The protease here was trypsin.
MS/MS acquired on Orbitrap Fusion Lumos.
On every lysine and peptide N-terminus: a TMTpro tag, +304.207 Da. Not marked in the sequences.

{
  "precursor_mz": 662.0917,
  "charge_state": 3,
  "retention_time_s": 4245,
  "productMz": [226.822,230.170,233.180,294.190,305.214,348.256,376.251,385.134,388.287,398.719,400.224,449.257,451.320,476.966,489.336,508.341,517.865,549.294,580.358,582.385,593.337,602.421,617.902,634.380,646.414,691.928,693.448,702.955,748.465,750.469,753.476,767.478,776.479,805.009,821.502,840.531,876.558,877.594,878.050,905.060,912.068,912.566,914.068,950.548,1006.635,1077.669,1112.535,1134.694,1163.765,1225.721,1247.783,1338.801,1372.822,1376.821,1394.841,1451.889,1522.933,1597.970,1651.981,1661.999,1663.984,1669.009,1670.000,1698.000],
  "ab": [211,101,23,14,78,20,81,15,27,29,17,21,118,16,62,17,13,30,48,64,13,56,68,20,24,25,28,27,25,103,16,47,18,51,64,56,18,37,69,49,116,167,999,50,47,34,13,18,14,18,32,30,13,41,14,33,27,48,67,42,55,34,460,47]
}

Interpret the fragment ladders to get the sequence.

With a charge of 3+, the precursor at m/z 662.0917 amounts to 1983.253 Da as a neutral molecule.

In the y series, reading runs from the C-terminus and begins at water plus a proton (19.018):
y1 451.320: +432.302 = K(+304.21)
y2 580.358: +129.038 = E
y3 693.448: +113.090 = L/I
y4 750.469: +57.021 = G
y5 821.502: +71.033 = A
y6 950.548: +129.046 = E
The last y ion falls 1033.71 short of MH+, which corresponds to a gap that this step does not resolve

b series (read from the N-terminus; start 1.007, a proton):
b1 376.251: +375.244 = A with the terminal +304.21
b2 489.336: +113.085 = L/I
b3 602.421: +113.085 = L/I
b5 1163.765: +561.344 = possibly E + K(+304.21) (order not shown)

b 602.421 plus y 950.548 differs from the neutral mass plus two protons by 432.30 = K(+304.21)

For the matched peptide, ALLKEAGLEK, the calculated mass is 1983.255 Da. The mass differences alone cannot distinguish L from I.

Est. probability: 0.99
Peaks accounted for:
451.320 y1
580.358 y2
693.448 y3
750.469 y4
821.502 y5
950.548 y6
691.928 y7^2+
748.465 y8^2+
805.009 y9^2+
376.251 b1
489.336 b2
602.421 b3
517.865 b4^2+
1163.765 b5
582.385 b5^2+
617.902 b6^2+
646.414 b7^2+
702.955 b8^2+
767.478 b9^2+
348.256 a1
305.214 whole tag